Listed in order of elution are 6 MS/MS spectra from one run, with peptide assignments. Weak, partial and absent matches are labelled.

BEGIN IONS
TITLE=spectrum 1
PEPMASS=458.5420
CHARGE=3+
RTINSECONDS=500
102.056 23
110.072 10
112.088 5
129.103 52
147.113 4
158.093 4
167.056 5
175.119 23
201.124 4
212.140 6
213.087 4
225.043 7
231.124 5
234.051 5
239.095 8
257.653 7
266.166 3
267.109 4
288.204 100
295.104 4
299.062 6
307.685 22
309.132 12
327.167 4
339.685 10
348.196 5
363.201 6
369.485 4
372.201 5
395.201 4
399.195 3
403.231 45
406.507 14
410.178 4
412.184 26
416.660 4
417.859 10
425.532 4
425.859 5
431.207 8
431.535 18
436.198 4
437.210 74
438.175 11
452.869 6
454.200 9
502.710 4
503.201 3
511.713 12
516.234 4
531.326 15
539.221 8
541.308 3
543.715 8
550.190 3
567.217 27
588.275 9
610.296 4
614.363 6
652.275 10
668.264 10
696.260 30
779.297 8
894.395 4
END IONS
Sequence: (+57.02)-NHEEEM(+15.99)KDLR
How sure: 70%
Not ruled out: NH(+57.02)EEEM(+15.99)KDLR (5%)
The peaks do not settle the modification site.
Measured neutral mass: 1372.604 Da
Annotated peaks (best match):
y2	288.204
precursor-CH4SO^3	437.210
y3	403.231
b5	696.260
b4	567.217
imm E	102.056
y1	175.119
y5-CH4SO^2	307.685
y4	531.326
b2	309.132
b3	438.175
y5^2	339.685
imm H	110.072
a5	668.264
b8^2	543.715
a4	539.221
b6-CH4SO	779.297
y4-NH3^2	257.653
precursor-NH3^3	452.869
y5-CH4SO	614.363
imm R-NH3	112.088
y1-NH3	158.093
y6-H2O^2	395.201
a3	410.178
internal-HE	267.109
y4^2	266.166
b4-NH3	550.190

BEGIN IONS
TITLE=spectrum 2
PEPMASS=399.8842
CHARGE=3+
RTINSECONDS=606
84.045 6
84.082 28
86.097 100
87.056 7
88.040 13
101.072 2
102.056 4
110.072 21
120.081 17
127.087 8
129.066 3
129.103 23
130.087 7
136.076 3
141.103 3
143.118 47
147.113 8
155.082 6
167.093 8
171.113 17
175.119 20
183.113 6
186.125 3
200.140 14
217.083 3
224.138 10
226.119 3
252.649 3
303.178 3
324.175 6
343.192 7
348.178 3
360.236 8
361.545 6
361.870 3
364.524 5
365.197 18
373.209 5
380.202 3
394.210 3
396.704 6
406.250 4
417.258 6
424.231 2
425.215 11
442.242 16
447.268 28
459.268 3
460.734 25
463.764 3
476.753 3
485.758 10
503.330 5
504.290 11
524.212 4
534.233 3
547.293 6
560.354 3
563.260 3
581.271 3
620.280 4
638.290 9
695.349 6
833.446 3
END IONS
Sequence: NLHSEISGK(+57.02)R
How sure: 35%
Not ruled out: NLHSE(+57.02)ISGKR (35%)
The peaks do not settle the modification site.
Measured neutral mass: 1196.631 Da
Annotated peaks (best match):
imm L/I	86.097
imm H	110.072
y1	175.119
b3	365.197
a2	200.140
y4	504.290
y8^2	485.758
y2	360.236
a1	87.056
imm E-H2O	84.045
y8^3	324.175
y3	417.258
imm E	102.056
y4^2	252.649
b5	581.271
y7	833.446
precursor-NH3^3	394.210
y9^3	361.870
y8-H2O^2	476.753
b5-H2O	563.260

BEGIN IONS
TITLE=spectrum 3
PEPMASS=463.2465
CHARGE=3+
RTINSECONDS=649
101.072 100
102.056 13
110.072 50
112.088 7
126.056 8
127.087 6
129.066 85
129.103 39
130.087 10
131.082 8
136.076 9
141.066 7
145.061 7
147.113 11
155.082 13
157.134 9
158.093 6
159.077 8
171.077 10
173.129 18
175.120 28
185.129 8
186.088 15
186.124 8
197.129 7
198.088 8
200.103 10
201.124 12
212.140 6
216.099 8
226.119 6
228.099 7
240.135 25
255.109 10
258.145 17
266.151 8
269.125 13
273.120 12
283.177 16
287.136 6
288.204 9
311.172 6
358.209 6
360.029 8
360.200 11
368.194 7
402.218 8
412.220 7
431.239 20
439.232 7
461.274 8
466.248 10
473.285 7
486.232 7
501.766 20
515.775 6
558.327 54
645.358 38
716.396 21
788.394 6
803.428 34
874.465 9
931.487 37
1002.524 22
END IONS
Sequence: GAGSIAGASASPK(+57.02)EK
How sure: 75%
Not ruled out: none
Measured neutral mass: 1386.718 Da
Annotated peaks:
a2	101.072
b2	129.066
y4	558.327
y1-H2O	129.103
y5	645.358
y9	931.487
y7	803.428
y10	1002.524
y6	716.396
y10^2	501.766
internal-SI-CO	173.129
y2-H2O	258.145
internal-PK(+57.02)	283.177
b3	186.088
imm E	102.056
b4	273.120
internal-SI	201.124
y1	147.113
b4-H2O	255.109
internal-AGA	200.103
y9^2	466.248
y1-NH3	130.087
internal-IA-CO	157.134
y8	874.465
y7^2	402.218
y3	461.274
internal-IA	185.129
internal-AS	159.077
internal-AGS	216.099
internal-AGS-H2O	198.088
internal-AS-CO	131.082
internal-GS	145.061
b5-H2O	368.194
internal-PK(+57.02)E	412.220
b6-H2O	439.232
internal-AS-H2O	141.066
internal-AGAS	287.136
a3	158.093

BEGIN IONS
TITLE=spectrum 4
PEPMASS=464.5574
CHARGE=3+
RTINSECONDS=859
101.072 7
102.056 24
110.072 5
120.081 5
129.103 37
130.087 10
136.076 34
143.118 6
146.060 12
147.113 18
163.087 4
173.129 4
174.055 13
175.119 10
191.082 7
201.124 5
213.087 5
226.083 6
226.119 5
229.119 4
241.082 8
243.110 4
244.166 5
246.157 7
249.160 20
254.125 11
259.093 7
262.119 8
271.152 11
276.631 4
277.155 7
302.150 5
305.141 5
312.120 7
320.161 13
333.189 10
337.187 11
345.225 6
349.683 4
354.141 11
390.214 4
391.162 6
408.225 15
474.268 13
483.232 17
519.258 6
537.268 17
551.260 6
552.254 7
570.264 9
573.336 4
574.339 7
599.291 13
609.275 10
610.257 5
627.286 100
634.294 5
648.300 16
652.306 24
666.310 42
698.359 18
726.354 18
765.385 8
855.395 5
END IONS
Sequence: NRPDSGVEEAW(+3.99)K
How sure: 90%
Not ruled out: none
Source protein: Periplakin (PPL, O60437); Measured neutral mass: 1390.650 Da; Residues the ladder does not order: N1-R2, P3-D4
Annotated peaks:
b6	627.286
y5	666.310
y1-H2O	129.103
imm E	102.056
b7	726.354
y1	147.113
a7	698.359
y4	537.268
b4	483.232
y5-H2O	648.300
y3	408.225
a6	599.291
y2-NH3	320.161
b2-NH3	254.125
b2	271.152
y2	337.187
y1-NH3	130.087
b6-H2O	609.275
b5	570.264
internal-AW(+3.99)	262.119
internal-EE-H2O	241.082
y6	765.385
internal-EE	259.093
b5-H2O	552.254
internal-EAW(+3.99)	391.162
y4-H2O	519.258
internal-PD	213.087
b8	855.395
b6-H2O^2	305.141
b6-NH3	610.257
internal-VE-CO	201.124
b5-H2O^2	276.631
y3-H2O	390.214
internal-VE	229.119

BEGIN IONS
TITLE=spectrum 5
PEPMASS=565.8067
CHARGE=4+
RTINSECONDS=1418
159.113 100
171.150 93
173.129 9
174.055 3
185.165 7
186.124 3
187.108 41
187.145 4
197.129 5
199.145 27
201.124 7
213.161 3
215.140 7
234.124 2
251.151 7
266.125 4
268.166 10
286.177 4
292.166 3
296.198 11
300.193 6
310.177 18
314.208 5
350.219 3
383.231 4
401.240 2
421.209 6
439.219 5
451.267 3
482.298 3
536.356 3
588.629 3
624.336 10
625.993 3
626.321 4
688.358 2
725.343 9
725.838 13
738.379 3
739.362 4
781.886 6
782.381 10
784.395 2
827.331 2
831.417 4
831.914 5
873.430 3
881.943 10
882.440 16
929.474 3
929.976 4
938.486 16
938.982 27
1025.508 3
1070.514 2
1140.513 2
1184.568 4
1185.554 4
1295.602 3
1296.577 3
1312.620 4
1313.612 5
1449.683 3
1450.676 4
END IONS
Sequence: VVSVLTVLHQDW(+31.99)LNGKEYK
How sure: 85%
Not ruled out: none
Measured neutral mass: 2259.198 Da; Residues the ladder does not order: D11-L13, G15-K16, Y18-K19
Annotated peaks:
internal-VS-CO	159.113
a2	171.150
internal-VS	187.108
y15^2 iso1	938.982
b2	199.145
y2	310.177
y14^2 iso1	882.440
y15^2	938.486
y11^2 iso1	725.838
internal-VLT-H2O	296.198
y5	624.336
y14^2	881.943
b3-H2O	268.166
y12^2 iso1	782.381
internal-TV-CO	173.129
y11^2	725.343
internal-LH	251.151
internal-VL-CO	185.165
internal-LT	215.140
internal-TV	201.124
internal-SVL	300.193
y3-H2O	421.209
y12^2	781.886
internal-VLT	314.208
y13^2 iso1	831.914
internal-LT-H2O	197.129
y3	439.219
b3	286.177
y11 iso1	1450.676
internal-LT-CO	187.145
y10	1312.620
internal-HQ	266.125
y15-NH3^2	929.976
y13^2	831.417
y9	1184.568
y6	738.379
y10-NH3	1295.602
internal-GK	186.124
y15^3	625.993
internal-VL	213.161
y11	1449.683
y14-NH3^2	873.430
y15-H2O^2	929.474
y2-H2O	292.166
internal-TVLH	451.267
internal-VLH	350.219
internal-SVLT	401.240

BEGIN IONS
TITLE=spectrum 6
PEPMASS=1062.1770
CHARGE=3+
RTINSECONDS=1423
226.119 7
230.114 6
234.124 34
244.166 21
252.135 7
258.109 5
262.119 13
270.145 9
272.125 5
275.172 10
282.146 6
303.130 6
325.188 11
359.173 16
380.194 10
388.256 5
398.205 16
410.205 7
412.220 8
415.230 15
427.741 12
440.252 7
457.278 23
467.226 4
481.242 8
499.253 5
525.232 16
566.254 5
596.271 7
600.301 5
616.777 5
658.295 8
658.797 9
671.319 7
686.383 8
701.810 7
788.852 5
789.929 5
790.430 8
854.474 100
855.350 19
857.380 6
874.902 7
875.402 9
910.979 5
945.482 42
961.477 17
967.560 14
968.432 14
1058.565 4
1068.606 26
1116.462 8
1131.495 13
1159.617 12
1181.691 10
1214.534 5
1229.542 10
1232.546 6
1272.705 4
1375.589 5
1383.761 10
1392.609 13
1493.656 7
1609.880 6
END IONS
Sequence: none found
Measured neutral mass: 3183.509 Da

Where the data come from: The sample was obtained from Homo sapiens. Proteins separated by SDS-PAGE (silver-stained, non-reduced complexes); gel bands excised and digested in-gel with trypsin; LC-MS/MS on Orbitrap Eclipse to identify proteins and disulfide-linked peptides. Sample conditions: material: skin; fraction: lower gel band. Enzyme used for proteolysis: trypsin. Fragmentation: HCD; instrument: Orbitrap Eclipse.